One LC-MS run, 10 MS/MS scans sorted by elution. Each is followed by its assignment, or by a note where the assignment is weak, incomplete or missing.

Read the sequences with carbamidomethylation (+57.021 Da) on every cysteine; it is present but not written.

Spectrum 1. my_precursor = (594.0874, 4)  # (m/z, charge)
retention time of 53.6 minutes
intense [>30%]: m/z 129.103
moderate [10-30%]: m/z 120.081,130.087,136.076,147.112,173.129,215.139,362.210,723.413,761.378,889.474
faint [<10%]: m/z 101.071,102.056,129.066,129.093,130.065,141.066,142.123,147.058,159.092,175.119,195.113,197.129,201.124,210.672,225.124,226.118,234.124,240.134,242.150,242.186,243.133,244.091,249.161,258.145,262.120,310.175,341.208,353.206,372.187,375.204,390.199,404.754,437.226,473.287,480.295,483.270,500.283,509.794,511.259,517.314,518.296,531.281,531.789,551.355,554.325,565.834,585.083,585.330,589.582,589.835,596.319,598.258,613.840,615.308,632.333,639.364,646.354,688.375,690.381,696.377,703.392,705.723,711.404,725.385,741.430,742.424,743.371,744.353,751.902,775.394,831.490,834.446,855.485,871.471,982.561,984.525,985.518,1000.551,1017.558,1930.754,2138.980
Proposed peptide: ELVRKDLQNFLKKENKNEK
Probability correct: 99%
Modifications: none
Cleavages seen: 12 of 18
Measured neutral mass: 2372.320 Da
Stretches of unproven order: E1-L2, V3-D6, L7-Q8, N17-E18
Peaks accounted for: 147.11 = y1 | 390.20 = y3 | 518.30 = y4 | 632.33 = y5 | 761.38 = y6 | 889.47 = y7 | 1017.56 = y8 | 565.83 = y9^2 | 639.36 = y10^2 | 696.38 = y11^2 | 243.13 = b2 | 741.43 = b6 | 982.56 = b8 | 129.10 = y1-H2O | 130.09 = y1-NH3 | 258.15 = y2-H2O | 372.19 = y3-H2O | 500.28 = y4-H2O | 615.31 = y5-NH3 | 743.37 = y6-H2O | 744.35 = y6-NH3 | 871.47 = y7-H2O | 1000.55 = y8-NH3 | 751.90 = y12-NH3^2 | 225.12 = b2-H2O | 480.30 = b4-H2O | 723.41 = b6-H2O | 362.21 = b6-H2O^2 | 483.27 = b8-NH3^2 | 613.84 = b10-NH3^2 | 102.06 = a1 | 215.14 = a2 | 589.58 = parent-H2O^4 | 589.84 = parent-NH3^4 | 234.12 = NF-CO internal | 242.15 = LQ internal | 242.19 = LK internal | 244.09 = EN internal | 262.12 = NF internal | 375.20 = NFL internal | 101.07 = immonium Q | 120.08 = immonium F

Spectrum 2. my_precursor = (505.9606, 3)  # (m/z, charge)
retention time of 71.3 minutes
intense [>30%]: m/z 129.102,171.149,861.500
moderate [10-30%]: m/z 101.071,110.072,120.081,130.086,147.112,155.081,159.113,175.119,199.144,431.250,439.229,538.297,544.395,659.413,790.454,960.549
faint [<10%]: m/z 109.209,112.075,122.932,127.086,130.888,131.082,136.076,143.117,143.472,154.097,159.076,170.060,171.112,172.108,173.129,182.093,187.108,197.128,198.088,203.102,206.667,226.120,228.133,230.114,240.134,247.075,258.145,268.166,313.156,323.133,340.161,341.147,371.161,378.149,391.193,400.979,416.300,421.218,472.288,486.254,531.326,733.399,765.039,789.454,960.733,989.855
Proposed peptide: QAASVVVAMDKLRK
Probability correct: 99%
Modifications: none
Cleavages seen: 7 of 13
Measured neutral mass: 1514.860 Da
Stretches of unproven order: Q1-V6, L12-R13
Peaks accounted for: 147.11 = y1 | 416.30 = y3 | 544.40 = y4 | 659.41 = y5 | 790.45 = y6 | 861.50 = y7 | 431.25 = y7^2 | 960.55 = y8 | 129.10 = y1-H2O | 130.09 = y1-NH3 | 182.09 = b2-H2O | 340.16 = b4-H2O | 341.15 = b4-NH3 | 439.23 = b5-H2O | 538.30 = b6-H2O | 101.07 = a1 | 172.11 = a2 | 230.11 = AAS internal | 240.13 = ASV-H2O internal | 258.15 = ASV internal

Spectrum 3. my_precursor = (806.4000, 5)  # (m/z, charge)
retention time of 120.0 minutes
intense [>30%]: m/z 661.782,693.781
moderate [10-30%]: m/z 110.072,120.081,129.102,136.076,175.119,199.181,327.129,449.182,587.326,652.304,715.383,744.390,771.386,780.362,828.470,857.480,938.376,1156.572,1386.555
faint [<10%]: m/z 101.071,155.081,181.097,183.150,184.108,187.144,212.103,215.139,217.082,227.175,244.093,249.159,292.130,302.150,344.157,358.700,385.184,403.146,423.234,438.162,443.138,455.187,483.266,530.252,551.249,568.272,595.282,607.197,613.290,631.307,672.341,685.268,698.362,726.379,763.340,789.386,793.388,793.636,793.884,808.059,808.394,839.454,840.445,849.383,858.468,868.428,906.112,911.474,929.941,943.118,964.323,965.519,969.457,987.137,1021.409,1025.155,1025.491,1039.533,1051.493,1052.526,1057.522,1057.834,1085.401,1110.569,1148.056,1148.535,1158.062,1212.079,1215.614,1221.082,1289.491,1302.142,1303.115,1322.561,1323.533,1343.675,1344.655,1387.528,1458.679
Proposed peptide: ASDKQTLLPN(deam)DQLYQPLKDREDDQYSHLQGNQLR
Probability correct: 50%
Close rivals: ASDKQTLLPNDQ(deam)LYQPLKDREDDQYSHLQGNQLR - 20%; ASDKQTLLPNDQLYQ(deam)PLKDREDDQYSHLQGNQLR - 15%; ASDKQTLLPNDQLYQPLKDREDDQYSHLQGNQLR with an M+1 precursor - 10%
Measured neutral mass: 4026.964 Da
Peaks accounted for for the first candidate: 175.12 = y1 | 587.33 = y5 | 715.38 = y6 | 828.47 = y7 | 965.52 = y8 | 483.27 = y8^2 | 1215.61 = y10 | 1343.68 = y11 | 672.34 = y11^2 | 568.27 = y14^3 | 929.94 = y15^2 | 1051.49 = y17^2 | 1156.57 = y19^2 | 771.39 = y19^3 | 1302.14 = y21^2 | 868.43 = y21^3 | 906.11 = y22^3 | 987.14 = y24^3 | 1025.49 = y25^3 | 1057.83 = y26^3 | 530.25 = b5 | 631.31 = b6 | 744.39 = b7 | 857.48 = b8 | 698.36 = y6-NH3 | 1148.06 = y19-NH3^2 | 1212.08 = y20-NH3^2 | 613.29 = b6-H2O | 726.38 = b7-H2O | 839.45 = b8-H2O | 840.45 = b8-NH3 | 1052.53 = b10-NH3 | 101.07 = immonium Q | 110.07 = immonium H | 136.08 = immonium Y

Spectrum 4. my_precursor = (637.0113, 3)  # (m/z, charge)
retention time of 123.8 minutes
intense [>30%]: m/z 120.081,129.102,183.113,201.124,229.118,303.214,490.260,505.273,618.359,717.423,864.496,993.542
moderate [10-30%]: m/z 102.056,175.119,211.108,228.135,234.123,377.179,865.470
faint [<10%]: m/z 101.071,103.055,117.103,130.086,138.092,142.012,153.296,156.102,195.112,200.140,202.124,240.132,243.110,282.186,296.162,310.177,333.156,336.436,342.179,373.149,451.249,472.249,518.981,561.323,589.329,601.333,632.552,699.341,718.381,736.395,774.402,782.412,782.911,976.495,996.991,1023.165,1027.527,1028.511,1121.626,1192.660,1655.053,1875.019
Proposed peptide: EVVQNFAKEFVISDRK
Probability correct: 99%
Modifications: none
Cleavages seen: 9 of 15
Measured neutral mass: 1908.012 Da
Stretches of unproven order: E1-V2, V3-F6, S13-D14, R15-K16
Peaks accounted for: 303.21 = y2 | 505.27 = y4 | 618.36 = y5 | 717.42 = y6 | 864.50 = y7 | 993.54 = y8 | 1121.63 = y9 | 561.32 = y9^2 | 1192.66 = y10 | 229.12 = b2 | 129.10 = y1-H2O | 130.09 = y1-NH3 | 601.33 = y5-NH3 | 976.50 = y8-NH3 | 718.38 = y12-H2O^2 | 782.41 = y13-H2O^2 | 782.91 = y13-NH3^2 | 211.11 = b2-H2O | 310.18 = b3-H2O | 699.34 = b6-H2O | 1027.53 = b9-H2O | 1028.51 = b9-NH3 | 102.06 = a1 | 201.12 = a2 | 200.14 = AK internal | 228.14 = VQ internal | 243.11 = QN internal | 333.16 = NFA internal | 342.18 = VQN internal | 472.25 = ISDR internal | 101.07 = immonium Q | 120.08 = immonium F

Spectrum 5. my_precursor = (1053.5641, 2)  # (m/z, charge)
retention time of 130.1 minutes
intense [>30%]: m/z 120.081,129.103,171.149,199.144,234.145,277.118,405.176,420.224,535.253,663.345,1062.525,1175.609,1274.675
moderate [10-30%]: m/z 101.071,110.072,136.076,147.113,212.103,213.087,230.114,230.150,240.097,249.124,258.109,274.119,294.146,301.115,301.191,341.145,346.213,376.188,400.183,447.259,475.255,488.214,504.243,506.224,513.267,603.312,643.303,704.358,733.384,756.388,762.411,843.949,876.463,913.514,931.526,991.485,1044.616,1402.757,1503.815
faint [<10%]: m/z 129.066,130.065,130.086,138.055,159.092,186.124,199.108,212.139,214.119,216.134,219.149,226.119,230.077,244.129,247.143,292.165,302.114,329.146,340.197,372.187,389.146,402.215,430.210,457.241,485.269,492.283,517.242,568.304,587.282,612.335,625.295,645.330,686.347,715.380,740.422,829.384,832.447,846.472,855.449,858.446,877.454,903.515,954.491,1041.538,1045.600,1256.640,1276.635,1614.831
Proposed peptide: VVFEQTKVIADNVKDWSK
Probability correct: 99%
Modifications: none
Cleavages seen: 16 of 17
Measured neutral mass: 2105.114 Da
Stretches of unproven order: none
Peaks accounted for: 147.11 = y1 | 234.15 = y2 | 420.22 = y3 | 535.25 = y4 | 663.35 = y5 | 762.41 = y6 | 876.46 = y7 | 991.49 = y8 | 1062.53 = y9 | 1175.61 = y10 | 1274.68 = y11 | 1402.76 = y12 | 1503.82 = y13 | 954.49 = y16^2 | 199.14 = b2 | 346.21 = b3 | 475.26 = b4 | 603.31 = b5 | 704.36 = b6 | 832.45 = b7 | 931.53 = b8 | 1044.62 = b9 | 843.95 = b15^2 | 129.10 = y1-H2O | 130.09 = y1-NH3 | 216.13 = y2-H2O | 402.22 = y3-H2O | 517.24 = y4-H2O | 645.33 = y5-H2O | 858.45 = y7-H2O | 1614.83 = y14-NH3 | 457.24 = b4-H2O | 686.35 = b6-H2O | 913.51 = b8-H2O | 171.15 = a2 | 447.26 = a4 | 186.12 = NV-CO internal | 212.10 = QT-H2O internal | 212.14 = TK-H2O internal | 214.12 = NV internal | 219.15 = VF-CO internal | 230.08 = DN internal | 230.11 = QT internal | 230.15 = TK internal | 240.10 = EQ-H2O internal | 244.13 = KD internal | 247.14 = VF internal | 249.12 = FE-CO internal | 258.11 = EQ internal | 274.12 = WS internal | 277.12 = FE internal | 301.12 = ADN internal | 302.11 = DW internal | 329.15 = DNV internal | 376.19 = VFE internal | 389.15 = DWS internal | 400.18 = ADNV internal | 405.18 = FEQ internal | 430.21 = KDW internal | 504.24 = VFEQ internal | 506.22 = FEQT internal | 101.07 = immonium Q | 120.08 = immonium F | 159.09 = immonium W

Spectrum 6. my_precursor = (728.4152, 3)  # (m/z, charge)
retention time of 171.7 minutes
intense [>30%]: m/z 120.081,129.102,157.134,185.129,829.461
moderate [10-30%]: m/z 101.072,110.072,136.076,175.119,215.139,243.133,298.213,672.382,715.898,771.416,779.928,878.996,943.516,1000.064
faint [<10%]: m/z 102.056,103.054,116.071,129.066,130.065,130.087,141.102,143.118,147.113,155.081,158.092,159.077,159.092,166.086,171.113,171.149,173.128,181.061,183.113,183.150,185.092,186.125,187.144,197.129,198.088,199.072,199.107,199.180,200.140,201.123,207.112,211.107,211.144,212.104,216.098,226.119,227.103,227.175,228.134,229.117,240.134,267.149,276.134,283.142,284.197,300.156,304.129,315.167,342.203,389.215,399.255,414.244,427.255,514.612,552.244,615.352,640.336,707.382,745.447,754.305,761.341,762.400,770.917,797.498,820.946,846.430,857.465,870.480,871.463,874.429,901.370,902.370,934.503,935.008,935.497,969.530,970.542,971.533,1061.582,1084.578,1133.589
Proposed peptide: ALLEVVQSGGKNIELAVMRR
Probability correct: 99%
Modifications: none
Cleavages seen: 9 of 19
Measured neutral mass: 2182.224 Da
Stretches of unproven order: A1-L2, G9-E14, L15-R19
Peaks accounted for: 175.12 = y1 | 745.45 = y6 | 672.38 = y12^2 | 715.90 = y13^2 | 779.93 = y14^2 | 829.46 = y15^2 | 879.00 = y16^2 | 943.52 = y17^2 | 1000.06 = y18^2 | 185.13 = b2 | 298.21 = b3 | 427.26 = b4 | 158.09 = y1-NH3 | 857.47 = y7-NH3 | 970.54 = y8-NH3 | 707.38 = y13-NH3^2 | 770.92 = y14-H2O^2 | 771.42 = y14-NH3^2 | 820.95 = y15-NH3^2 | 870.48 = y16-NH3^2 | 934.50 = y17-H2O^2 | 935.01 = y17-NH3^2 | 157.13 = a2 | 284.20 = LAV internal | 315.17 = VQS internal | 342.20 = LEV internal | 101.07 = immonium Q | 102.06 = immonium E

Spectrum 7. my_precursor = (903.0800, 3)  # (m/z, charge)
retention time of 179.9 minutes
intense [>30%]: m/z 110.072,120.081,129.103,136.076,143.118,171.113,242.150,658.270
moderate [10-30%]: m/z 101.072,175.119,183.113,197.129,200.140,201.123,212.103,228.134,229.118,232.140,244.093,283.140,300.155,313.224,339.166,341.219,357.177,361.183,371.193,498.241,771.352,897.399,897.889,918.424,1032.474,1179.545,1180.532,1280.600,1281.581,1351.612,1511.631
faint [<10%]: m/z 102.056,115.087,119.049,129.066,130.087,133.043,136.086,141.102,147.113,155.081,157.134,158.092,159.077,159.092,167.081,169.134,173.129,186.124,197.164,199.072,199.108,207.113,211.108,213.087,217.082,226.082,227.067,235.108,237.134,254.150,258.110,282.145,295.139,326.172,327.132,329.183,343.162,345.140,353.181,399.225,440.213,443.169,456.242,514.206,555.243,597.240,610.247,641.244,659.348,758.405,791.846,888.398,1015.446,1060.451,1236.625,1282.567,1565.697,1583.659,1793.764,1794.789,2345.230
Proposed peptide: GIAVEVQDTPN(deam)ACATFNFLCHEGR
Probability correct: 60%
Close rivals: GIAVEVQ(deam)DTPNACATFNFLCHEGR - 30%; GIAVEVQDTPNACATFNFLCHEGR with an M+1 precursor - 5%
Measured neutral mass: 2706.218 Da
Peaks accounted for for the first candidate: 175.12 = y1 | 232.14 = y2 | 361.18 = y3 | 498.24 = y4 | 658.27 = y5 | 771.35 = y6 | 918.42 = y7 | 1032.47 = y8 | 1179.55 = y9 | 1280.60 = y10 | 1351.61 = y11 | 1511.63 = y12 | 791.85 = y13^2 | 1794.79 = y15 | 897.89 = y15^2 | 171.11 = b2 | 242.15 = b3 | 341.22 = b4 | 158.09 = y1-NH3 | 641.24 = y5-NH3 | 1015.45 = y8-NH3 | 143.12 = a2 | 313.22 = a4 | 897.40 = parent-NH3^3 | 199.07 = DT-H2O internal | 199.11 = TP internal | 200.14 = VQ-CO internal | 201.12 = VE-CO internal | 211.11 = VE-H2O internal | 213.09 = PN(deam) internal | 217.08 = DT internal | 228.13 = VQ internal | 229.12 = VE internal | 244.09 = QD internal | 282.15 = AVE-H2O internal | 300.16 = AVE internal | 327.13 = QDT-H2O internal | 339.17 = EVQ-H2O internal | 343.16 = VQD internal | 345.14 = QDT internal | 357.18 = EVQ internal | 399.23 = AVEV internal | 456.24 = VEVQ internal | 101.07 = immonium Q | 102.06 = immonium E | 110.07 = immonium H | 120.08 = immonium F | 133.04 = immonium C(cam)

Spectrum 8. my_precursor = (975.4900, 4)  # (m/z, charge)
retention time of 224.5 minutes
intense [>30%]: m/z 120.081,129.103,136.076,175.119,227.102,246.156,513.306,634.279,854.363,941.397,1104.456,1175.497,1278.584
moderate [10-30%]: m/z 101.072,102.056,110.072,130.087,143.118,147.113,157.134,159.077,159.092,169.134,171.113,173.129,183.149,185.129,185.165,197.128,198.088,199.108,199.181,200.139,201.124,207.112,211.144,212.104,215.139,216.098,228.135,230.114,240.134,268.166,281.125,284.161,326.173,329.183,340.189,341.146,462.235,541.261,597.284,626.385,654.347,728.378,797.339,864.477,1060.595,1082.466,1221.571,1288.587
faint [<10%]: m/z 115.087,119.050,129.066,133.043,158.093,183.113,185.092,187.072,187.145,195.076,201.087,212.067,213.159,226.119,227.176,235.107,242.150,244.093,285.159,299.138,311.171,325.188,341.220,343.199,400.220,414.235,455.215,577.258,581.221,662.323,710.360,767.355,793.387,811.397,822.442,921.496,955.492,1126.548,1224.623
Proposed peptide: ALTQVLSQAN(deam)TGGVQSTLLLNNEGSLLAYSGYGDTDAR
Probability correct: 20%
Close rivals: ALTQVLSQANTGGVQSTLLLNN(deam)EGSLLAYSGYGDTDAR - 15%; ALTQVLSQANTGGVQSTLLLN(deam)NEGSLLAYSGYGDTDAR - 15%; ALTQVLSQANTGGVQSTLLLNNEGSLLAYSGYGDTDAR with an M+1 precursor - 15%
Measured neutral mass: 3897.931 Da
Peaks accounted for for the first candidate: 175.12 = y1 | 246.16 = y2 | 462.24 = y4 | 577.26 = y5 | 634.28 = y6 | 797.34 = y7 | 854.36 = y8 | 941.40 = y9 | 1104.46 = y10 | 1175.50 = y11 | 1288.59 = y12 | 185.13 = b2 | 414.24 = b4 | 513.31 = b5 | 626.39 = b6 | 158.09 = y1-NH3 | 268.17 = b3-H2O | 1224.62 = b13-H2O | 157.13 = a2 | 159.08 = TG internal | 173.13 = LS-CO internal | 183.11 = LS-H2O internal | 185.17 = VL-CO internal | 187.07 = AN(deam) internal | 187.15 = LT-CO internal | 197.13 = LT-H2O internal | 198.09 = SQ-H2O internal | 199.18 = LL-CO internal | 200.14 = QV-CO internal | 201.12 = LS internal | 207.11 = AY-CO internal | 212.10 = TQ-H2O internal | 213.16 = VL internal | 215.14 = LT internal | 216.10 = SQ internal | 227.18 = LL internal | 228.14 = QV internal | 230.11 = TQ internal | 235.11 = AY internal | 244.09 = NE internal | 285.16 = GVQ internal | 311.17 = TQV-H2O internal | 325.19 = LTQ-H2O internal | 329.18 = TQV internal | 341.22 = QVL internal | 343.20 = LTQ internal | 400.22 = LSQA internal | 101.07 = immonium Q | 102.06 = immonium E | 136.08 = immonium Y

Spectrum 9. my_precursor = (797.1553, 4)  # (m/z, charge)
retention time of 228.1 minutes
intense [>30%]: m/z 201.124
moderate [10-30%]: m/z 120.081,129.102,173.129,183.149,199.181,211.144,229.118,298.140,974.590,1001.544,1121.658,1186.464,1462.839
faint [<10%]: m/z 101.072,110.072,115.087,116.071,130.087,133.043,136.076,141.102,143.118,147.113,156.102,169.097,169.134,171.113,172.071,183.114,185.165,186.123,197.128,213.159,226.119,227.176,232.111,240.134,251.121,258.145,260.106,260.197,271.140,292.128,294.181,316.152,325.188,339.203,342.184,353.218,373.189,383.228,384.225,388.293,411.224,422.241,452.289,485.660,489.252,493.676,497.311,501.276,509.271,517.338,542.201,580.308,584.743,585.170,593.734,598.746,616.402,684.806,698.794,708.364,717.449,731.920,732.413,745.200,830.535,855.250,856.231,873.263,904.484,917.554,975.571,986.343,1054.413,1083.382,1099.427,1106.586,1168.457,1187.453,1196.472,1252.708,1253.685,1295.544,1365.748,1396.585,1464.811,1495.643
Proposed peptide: DISILQCHGDCDPLVPLMFGSLTVEKLK
Probability correct: 99%
Modifications: only the fixed ones
Cleavages seen: 13 of 27
Measured neutral mass: 3184.592 Da
Stretches of unproven order: D1-I2, I4-V15, P16-L17, G20-S21
Peaks accounted for: 147.11 = y1 | 260.20 = y2 | 388.29 = y3 | 517.34 = y4 | 616.40 = y5 | 717.45 = y6 | 830.54 = y7 | 974.59 = y9 | 1121.66 = y10 | 1252.71 = y11 | 1462.84 = y13 | 731.92 = y13^2 | 229.12 = b2 | 316.15 = b3 | 129.10 = y1-H2O | 130.09 = y1-NH3 | 298.14 = b3-H2O | 411.22 = b4-H2O | 698.79 = b12-H2O^2 | 201.12 = a2 | 169.13 = VP-CO internal | 183.15 = PL-CO internal | 185.17 = LV-CO internal | 197.13 = VP internal | 199.18 = IL-CO internal | 211.14 = PL internal | 213.16 = LV internal | 227.18 = IL internal | 240.13 = EK-H2O internal | 258.15 = EK internal | 292.13 = FGS internal | 342.18 = PLM internal | 489.25 = PLMF internal | 101.07 = immonium Q | 110.07 = immonium H | 120.08 = immonium F | 133.04 = immonium C(cam)

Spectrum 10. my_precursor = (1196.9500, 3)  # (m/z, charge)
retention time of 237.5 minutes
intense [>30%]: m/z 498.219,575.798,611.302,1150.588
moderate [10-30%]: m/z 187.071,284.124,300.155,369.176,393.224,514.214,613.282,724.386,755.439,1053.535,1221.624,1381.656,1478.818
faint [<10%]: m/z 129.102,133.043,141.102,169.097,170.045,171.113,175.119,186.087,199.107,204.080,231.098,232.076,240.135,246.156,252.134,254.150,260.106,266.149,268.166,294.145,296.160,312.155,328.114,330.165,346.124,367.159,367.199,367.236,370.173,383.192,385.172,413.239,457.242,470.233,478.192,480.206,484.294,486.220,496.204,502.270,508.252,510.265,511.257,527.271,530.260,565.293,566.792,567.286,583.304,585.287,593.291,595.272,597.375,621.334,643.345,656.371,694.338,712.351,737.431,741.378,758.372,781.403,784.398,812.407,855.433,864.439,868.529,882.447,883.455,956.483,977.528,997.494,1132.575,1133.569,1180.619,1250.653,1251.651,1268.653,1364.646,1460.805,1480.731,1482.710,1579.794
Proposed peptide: Q(deam)SLGELIGTLNAAKVPADTEVVCAPPTAYIDFAR
Probability correct: 90%
Modifications: deamidation on Q1
Cleavages seen: 15 of 33
Measured neutral mass: 3587.828 Da
Stretches of unproven order: Q1-L3, G4-E20
Peaks accounted for: 175.12 = y1 | 246.16 = y2 | 393.22 = y3 | 508.25 = y4 | 621.33 = y5 | 784.40 = y6 | 855.43 = y7 | 956.48 = y8 | 1053.54 = y9 | 527.27 = y9^2 | 1150.59 = y10 | 575.80 = y10^2 | 1221.62 = y11 | 1381.66 = y12 | 1480.73 = y13 | 1579.79 = y14 | 330.17 = b3 | 1268.65 = b25^2 | 470.23 = y8-NH3^2 | 1132.58 = y10-H2O | 1133.57 = y10-NH3 | 566.79 = y10-H2O^2 | 567.29 = y10-NH3^2 | 312.16 = b3-H2O | 369.18 = b4-H2O | 498.22 = b5-H2O | 611.30 = b6-H2O | 724.39 = b7-H2O | 781.40 = b8-H2O | 1180.62 = b12-H2O | 1251.65 = b13-H2O | 1478.82 = b15-H2O | 141.10 = PA-CO internal | 169.10 = PA internal | 171.11 = LG internal | 186.09 = NA internal | 187.07 = GE internal | 199.11 = PT internal | 204.08 = CA-CO internal | 231.10 = TE internal | 232.08 = CA internal | 260.11 = VC internal | 266.15 = APP internal | 268.17 = VPA internal | 284.12 = PAD internal | 296.16 = PPT internal | 300.16 = LGE internal | 328.11 = DTE-H2O internal | 346.12 = DTE internal | 367.20 = APPT internal | 383.19 = VPAD internal | 385.17 = PADT internal | 413.24 = LGEL internal | 514.21 = PADTE internal | 530.26 = PPTAY internal | 613.28 = PADTEV internal | 643.35 = PPTAYI internal | 133.04 = immonium C(cam)

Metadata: Derived from Homo sapiens. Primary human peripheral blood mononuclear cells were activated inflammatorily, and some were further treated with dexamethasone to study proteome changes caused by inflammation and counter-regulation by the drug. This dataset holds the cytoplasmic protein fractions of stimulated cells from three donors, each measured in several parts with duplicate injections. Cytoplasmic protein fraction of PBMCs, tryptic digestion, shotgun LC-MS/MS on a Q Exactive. Conditions of this sample: material: peripheral blood mononuclear cells; treatment: inflammatory stimulation; extract: cytoplasmic protein fraction; method: Q Exactive, shotgun LC-MS/MS. The peptides come from proteins digested with trypsin. Acquired with HCD fragmentation.